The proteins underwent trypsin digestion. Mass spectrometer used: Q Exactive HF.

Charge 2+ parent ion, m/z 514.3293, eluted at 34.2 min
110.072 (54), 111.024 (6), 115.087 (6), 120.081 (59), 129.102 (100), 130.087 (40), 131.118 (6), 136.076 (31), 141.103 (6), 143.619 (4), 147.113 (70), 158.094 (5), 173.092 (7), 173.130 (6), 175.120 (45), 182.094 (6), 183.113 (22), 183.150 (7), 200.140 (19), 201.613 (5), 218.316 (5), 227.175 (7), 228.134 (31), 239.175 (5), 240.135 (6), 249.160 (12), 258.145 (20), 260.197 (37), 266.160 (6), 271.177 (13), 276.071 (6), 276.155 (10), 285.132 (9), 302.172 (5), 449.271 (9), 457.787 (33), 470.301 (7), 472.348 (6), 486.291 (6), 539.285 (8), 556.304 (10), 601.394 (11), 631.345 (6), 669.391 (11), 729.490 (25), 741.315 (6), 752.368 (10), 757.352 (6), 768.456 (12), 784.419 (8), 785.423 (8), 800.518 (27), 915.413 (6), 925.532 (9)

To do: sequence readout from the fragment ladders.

The precursor at m/z 514.3293 with charge 2+ has a neutral mass of 1026.644 Da.

y ions: C-terminus first, starting mass water plus a proton (19.018):
y1 147.113: +128.095 = K
y2 260.197: +113.084 = L/I
y4 472.348: +212.151 = a gap that could be L/I + V
y5 601.394: +129.046 = E
y6 729.490: +128.096 = K
y7 800.518: +71.028 = A
From the final y ion to the full peptide (MH+): 227.13 = a gap that could be A + R, or L/I + N, or Q + V

b ions read from the N-terminal end; the starting point is a proton (1.007):
b2 228.134: +227.127 = a gap that could be A + R, or L/I + N, or Q + V
b? 556.304: +328.170 = a gap that this step does not resolve
b? 669.391: +113.087 = L/I
b? 768.456: +99.065 = V
MH+ less water exceeds the last b ion by 241.18, corresponding to a gap that could be K + L/I

Together the steps give [227.127]AKELVLK, with each open stretch written as its mass. Each L may be isoleucine.

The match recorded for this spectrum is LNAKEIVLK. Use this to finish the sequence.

The gap of 227.127 is LN, calculated 227.127.
Its calculated mass is 1026.644 Da, and the precursor gives 1026.644.

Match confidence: secure
Annotation: 129.102 (y1-H2O); 130.087 (y1-NH3); 147.113 (y1); 200.140 (a2); 228.134 (b2); 240.135 (KE-H2O internal); 258.145 (KE internal); 260.197 (y2); 271.177 (a3); 449.271 (y8-NH3^2); 457.787 (y8^2); 470.301 (KEIV internal); 472.348 (y4); 539.285 (b5-NH3); 556.304 (b5); 601.394 (y5); 669.391 (b6); 729.490 (y6); 768.456 (b7); 800.518 (y7)